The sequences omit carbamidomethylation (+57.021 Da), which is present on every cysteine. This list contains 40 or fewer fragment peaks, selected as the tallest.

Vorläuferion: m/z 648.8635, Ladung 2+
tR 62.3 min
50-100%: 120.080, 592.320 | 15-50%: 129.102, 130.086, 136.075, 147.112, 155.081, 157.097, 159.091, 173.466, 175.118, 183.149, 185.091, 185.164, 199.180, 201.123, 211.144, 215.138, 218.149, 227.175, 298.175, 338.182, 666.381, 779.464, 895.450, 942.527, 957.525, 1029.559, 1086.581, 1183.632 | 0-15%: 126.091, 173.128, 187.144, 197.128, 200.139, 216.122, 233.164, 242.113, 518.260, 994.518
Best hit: LPGSYLFSTIAK
P(correct): 0.99
Modified residues: none; Share of listed intensity explained: 65%; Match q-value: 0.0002; Observed mass: 1295.712 Da
What each peak is: {"147.112": "y1 +K", "218.149": "y2 +A", "666.381": "y6", "779.464": "y7 +L", "942.527": "y8 +Y", "1029.559": "y9 +S", "1086.581": "y10 +G", "1183.632": "y11 +P", "592.320": "y11 2+", "211.144": "b2 +LP", "518.260": "b5 +GSY", "129.102": "y1-H2O", "130.086": "y1-NH3", "200.139": "y2-H2O", "201.123": "y2-NH3", "183.149": "a2", "155.081": "PG internal", "187.144": "TI-CO internal", "197.128": "TI-H2O internal", "215.138": "TI internal", "242.113": "PGS internal", "120.080": "immonium F", "136.075": "immonium Y"}

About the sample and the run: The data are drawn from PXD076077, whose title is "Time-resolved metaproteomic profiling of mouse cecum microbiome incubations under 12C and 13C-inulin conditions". Cecal microbial cells incubated anaerobically at 37 °C in 10-fold diluted Gifu medium with 4 g/l inulin or U-13C-inulin; proteins trypsin-digested; label-free DDA LC-MS/MS on Orbitrap Fusion. enzyme=trypsin. Instrument: Orbitrap Fusion; fragmentation: HCD.